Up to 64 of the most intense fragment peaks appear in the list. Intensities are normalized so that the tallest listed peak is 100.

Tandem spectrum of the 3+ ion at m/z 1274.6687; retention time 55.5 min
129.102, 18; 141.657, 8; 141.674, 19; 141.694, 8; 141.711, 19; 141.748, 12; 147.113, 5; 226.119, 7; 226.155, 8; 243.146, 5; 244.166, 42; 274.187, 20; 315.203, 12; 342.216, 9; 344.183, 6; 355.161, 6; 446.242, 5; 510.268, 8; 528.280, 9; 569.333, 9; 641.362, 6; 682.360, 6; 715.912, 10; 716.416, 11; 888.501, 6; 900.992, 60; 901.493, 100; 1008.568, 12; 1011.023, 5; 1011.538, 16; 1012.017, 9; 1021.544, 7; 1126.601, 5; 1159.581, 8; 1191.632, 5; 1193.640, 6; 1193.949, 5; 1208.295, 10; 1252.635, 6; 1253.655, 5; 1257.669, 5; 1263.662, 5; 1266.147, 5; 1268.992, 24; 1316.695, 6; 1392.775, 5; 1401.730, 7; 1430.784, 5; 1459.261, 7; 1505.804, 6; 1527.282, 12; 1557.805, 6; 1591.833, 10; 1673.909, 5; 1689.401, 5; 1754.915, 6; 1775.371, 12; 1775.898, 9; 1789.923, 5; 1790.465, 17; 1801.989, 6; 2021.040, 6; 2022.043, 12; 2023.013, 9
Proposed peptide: unassigned

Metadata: Sampled organism(s): Akkermansia muciniphila ATCC BAA-835. Conditions of this sample: strain: MucT (ATCC BAA-835); material: cells; medium: basal medium; treatment: vehicle control; time: 21 h. Digestion of the proteins employed trypsin. Setup: Orbitrap Exploris 480, HCD.